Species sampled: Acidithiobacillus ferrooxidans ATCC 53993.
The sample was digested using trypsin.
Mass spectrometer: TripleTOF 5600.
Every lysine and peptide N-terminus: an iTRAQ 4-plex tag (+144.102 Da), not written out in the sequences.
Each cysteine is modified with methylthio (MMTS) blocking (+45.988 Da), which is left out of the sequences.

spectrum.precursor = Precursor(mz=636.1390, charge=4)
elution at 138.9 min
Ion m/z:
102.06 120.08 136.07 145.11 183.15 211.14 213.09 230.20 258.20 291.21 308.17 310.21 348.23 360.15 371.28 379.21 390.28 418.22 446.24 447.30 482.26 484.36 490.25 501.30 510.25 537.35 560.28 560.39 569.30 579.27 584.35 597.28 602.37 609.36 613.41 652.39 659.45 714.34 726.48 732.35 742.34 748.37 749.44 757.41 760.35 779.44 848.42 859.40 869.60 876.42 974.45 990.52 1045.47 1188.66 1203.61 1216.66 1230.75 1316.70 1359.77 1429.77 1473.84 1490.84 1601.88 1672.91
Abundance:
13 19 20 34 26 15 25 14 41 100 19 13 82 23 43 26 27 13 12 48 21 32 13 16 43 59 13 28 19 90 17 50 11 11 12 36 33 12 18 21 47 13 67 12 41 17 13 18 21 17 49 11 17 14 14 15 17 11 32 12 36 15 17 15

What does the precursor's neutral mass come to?
Subtract 1.00728 from the m/z and multiply the result by 4: 2540.527 Da.

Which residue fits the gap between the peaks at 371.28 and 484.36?
Gap 113.08: leucine or isoleucine (L/I), residue mass 113.08.

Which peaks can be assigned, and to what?
102.06 -> E immonium, 136.07 -> Y immonium, 230.20 -> a1, 258.20 -> b1, 291.21 -> y1, 310.21 -> int. PIV, 348.23 -> y2, 371.28 -> b2, 447.30 -> y3, 484.36 -> b3, 560.39 -> y4, 659.45 -> y5, 726.48 -> b5, 869.60 -> y7, 1230.75 -> b10, 1359.77 -> b11, 1473.84 -> b12, 1601.88 -> b13, 1672.91 -> b14

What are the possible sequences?
LIILEYRGGAENQAPIVLVGK, high, 99%